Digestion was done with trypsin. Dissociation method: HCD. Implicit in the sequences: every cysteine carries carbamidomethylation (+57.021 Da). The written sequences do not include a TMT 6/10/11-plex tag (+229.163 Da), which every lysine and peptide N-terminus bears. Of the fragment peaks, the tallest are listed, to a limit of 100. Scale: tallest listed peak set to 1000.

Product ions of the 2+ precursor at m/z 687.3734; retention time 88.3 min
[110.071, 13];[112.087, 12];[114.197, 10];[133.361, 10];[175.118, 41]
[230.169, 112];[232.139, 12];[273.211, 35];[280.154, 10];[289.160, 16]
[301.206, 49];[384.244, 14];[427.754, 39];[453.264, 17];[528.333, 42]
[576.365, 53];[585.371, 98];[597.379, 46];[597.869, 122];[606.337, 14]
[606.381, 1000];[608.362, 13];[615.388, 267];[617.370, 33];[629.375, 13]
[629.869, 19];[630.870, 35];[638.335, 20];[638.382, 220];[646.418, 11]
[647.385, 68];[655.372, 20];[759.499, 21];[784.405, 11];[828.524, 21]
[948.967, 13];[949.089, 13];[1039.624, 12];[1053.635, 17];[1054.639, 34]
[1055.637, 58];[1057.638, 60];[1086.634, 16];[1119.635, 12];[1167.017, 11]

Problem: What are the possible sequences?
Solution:
1) AM(ox)S(ph)IKGGR (secure, 99%)

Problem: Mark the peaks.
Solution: 112.087 is R-NH3 immonium; 175.118 is y1+; 230.169 is intact tag; 232.139 is y2+; 273.211 is a1+; 289.160 is y3+; 301.206 is b1+; 384.244 is b2-CH4SO+; 638.382 is parent-H3PO4++; 646.418 is y4+; 655.372 is parent-CH4SO++; 759.499 is y5+; 828.524 is y6-H3PO4+

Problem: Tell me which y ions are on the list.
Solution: y1, y2, y3, y4 and y5.

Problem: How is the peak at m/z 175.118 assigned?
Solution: m/z 175.118 is due to y1+, that is, the last residue (R), charge 1+.